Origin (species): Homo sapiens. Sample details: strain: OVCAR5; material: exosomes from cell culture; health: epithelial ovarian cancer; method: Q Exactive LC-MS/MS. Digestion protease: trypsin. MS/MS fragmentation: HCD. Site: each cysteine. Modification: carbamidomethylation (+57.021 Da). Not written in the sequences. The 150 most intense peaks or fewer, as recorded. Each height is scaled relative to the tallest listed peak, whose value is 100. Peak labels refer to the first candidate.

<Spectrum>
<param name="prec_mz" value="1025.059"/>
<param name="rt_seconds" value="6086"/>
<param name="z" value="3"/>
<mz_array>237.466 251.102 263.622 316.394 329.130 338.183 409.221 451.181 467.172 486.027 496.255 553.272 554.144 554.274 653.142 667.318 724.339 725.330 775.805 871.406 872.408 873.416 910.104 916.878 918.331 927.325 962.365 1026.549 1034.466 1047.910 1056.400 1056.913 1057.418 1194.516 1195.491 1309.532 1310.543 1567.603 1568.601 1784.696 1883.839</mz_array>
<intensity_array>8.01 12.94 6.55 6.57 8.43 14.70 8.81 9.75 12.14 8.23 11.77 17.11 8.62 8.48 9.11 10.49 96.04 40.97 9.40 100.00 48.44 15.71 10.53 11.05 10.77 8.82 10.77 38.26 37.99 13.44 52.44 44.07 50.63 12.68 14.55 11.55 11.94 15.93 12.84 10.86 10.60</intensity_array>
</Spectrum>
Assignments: 251.102 is b2, 329.130 is internal-PAC, 338.183 is y2, 409.221 is y3, 451.181 is internal-SSEF, 467.172 is b4, 496.255 is y4, 553.272 is y5, 554.274 is y5 iso1, 667.318 is y6, 724.339 is y7, 775.805 is y14-NH3^2+, 871.406 is y8, 872.408 is y8 iso1, 873.416 is y8 iso2, 962.365 is b8, 1034.466 is y9, 1047.910 is y19-NH3^2+, 1056.400 is y19^2+, 1194.516 is y10, 1309.532 is y11, 1310.543 is y11 iso1, 1567.603 is y14, 1568.601 is y14 iso1
Peptide: YSSEFCSTPACSEGNSDCYFGNGSAYR (prob. 99%)
Formula: C127H177N35O49S3; Matched intensity: 65%; Protein match: Tissue-type plasminogen activator (PLAT, P00750); Location: 198-224; Organism: Homo sapiens; Residues the ladder does not order: Y1-S2, S3-E4, F5-T8, P9-E13, G14-S16, Y26-R27